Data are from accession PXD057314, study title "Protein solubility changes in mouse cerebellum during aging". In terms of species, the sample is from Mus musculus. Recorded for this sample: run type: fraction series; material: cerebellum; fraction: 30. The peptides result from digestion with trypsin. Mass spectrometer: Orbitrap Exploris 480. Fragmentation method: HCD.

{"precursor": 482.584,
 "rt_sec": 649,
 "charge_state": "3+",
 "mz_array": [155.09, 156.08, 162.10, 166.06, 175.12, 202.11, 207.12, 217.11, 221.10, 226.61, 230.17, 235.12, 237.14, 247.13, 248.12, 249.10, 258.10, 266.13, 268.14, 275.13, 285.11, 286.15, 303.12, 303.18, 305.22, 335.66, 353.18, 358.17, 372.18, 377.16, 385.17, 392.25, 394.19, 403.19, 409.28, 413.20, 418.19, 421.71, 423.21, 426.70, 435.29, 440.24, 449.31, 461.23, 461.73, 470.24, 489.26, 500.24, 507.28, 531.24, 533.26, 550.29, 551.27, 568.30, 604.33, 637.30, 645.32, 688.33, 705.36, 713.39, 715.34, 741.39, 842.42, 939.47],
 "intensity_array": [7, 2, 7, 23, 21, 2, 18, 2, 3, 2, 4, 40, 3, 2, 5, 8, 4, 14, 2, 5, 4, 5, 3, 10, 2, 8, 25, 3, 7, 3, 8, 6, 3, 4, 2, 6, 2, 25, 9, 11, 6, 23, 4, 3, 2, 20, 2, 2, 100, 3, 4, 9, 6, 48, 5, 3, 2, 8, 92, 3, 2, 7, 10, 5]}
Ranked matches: {"[+304.2071]-SDPHHQHQR": "99%"}
PTMs: a TMTpro tag on the N-terminus
Calculated mass: 1444.7244 Da
Intensity explained: 80%
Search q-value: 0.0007
Interpreted peaks:
m/z 175.12: y1
m/z 303.18: y2
m/z 440.24: y3
m/z 568.30: y4
m/z 705.36: y5
m/z 353.18: y5²⁺
m/z 842.42: y6
m/z 421.71: y6²⁺
m/z 939.47: y7
m/z 470.24: y7²⁺
m/z 392.25: b1
m/z 507.28: b2
m/z 604.33: b3
m/z 741.39: b4
m/z 286.15: y2-NH3
m/z 423.21: y3-NH3
m/z 550.29: y4-H2O
m/z 551.27: y4-NH3
m/z 688.33: y5-NH3
m/z 413.20: y6-NH3²⁺
m/z 461.73: y7-NH3²⁺
m/z 489.26: b2-H2O
m/z 713.39: a4
m/z 207.12: int(PH-CO)
m/z 235.12: int(PH)
m/z 247.13: int(HH-CO)
m/z 266.13: int(HQ)
m/z 275.13: int(HH)
m/z 372.18: int(PHH)
m/z 394.19: int(QHQ)
m/z 403.19: int(HHQ)
m/z 500.24: int(PHHQ)
m/z 531.24: int(HQHQ)
m/z 637.30: int(PHHQH)
m/z 305.22: whole tag